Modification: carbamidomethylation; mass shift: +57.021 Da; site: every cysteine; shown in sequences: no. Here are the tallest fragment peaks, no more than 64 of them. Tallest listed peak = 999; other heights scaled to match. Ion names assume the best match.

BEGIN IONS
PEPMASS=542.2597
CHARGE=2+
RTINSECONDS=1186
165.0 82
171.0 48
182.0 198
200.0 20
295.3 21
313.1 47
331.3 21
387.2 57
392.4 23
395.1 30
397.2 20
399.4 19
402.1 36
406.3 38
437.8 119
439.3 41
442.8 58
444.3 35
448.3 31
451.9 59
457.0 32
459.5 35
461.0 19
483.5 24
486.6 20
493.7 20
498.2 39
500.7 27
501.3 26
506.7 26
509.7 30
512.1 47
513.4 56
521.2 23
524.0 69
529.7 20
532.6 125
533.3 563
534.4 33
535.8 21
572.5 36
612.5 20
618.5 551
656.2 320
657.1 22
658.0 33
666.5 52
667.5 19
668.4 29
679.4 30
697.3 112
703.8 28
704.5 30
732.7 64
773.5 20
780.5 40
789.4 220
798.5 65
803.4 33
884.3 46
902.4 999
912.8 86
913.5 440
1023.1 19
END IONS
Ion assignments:
182.0 → y1 +Y
295.3 → y2 +I
512.1 → y4 +GC
697.3 → y6 +GK
798.5 → y7 +T
913.5 → y8 +D
171.0 → b2 +AV
387.2 → b4 +DT
444.3 → b5 +G
789.4 → b8 +KGC
902.4 → b9 +I
165.0 → y1-17
884.3 → b9-18
533.3 → precursor-18^2+
Likeliest peptide: AVDTGKGCIY
Posterior probability: 0.99
Alternatives: none in contention
PTMs: only the fixed ones; Monoisotopic mass: 1082.5066 Da; Intensity explained: 53%; Neutral mass: 1082.505 Da; Specificity: one end was not made by the enzyme

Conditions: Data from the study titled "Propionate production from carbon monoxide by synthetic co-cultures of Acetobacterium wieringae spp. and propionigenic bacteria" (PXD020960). Species listed for the study: Acetobacterium wieringae and Anaerotignum neopropionicum DSM 3847. Recorded for this sample: strain: Acetobacterium wieringae strain JM + Anaerotignum neopropionicum DSM 3847; material: cell pellet; treatment: carbon monoxide with 20 mM acetate; medium: basal medium with 1 mM formate, 0.1 g/L yeast extract, 20 mM acetate, CO/N2/CO2 (50:30:20) headspace; time: day 15; extract: SDS lysate, in-gel trypsin digest; fraction: gel slice 2. Digestion of the proteins employed trypsin. The peptide ions were fragmented by CID; the mass spectrometer was LTQ Orbitrap. Fragment tolerance: 0.5 m/z.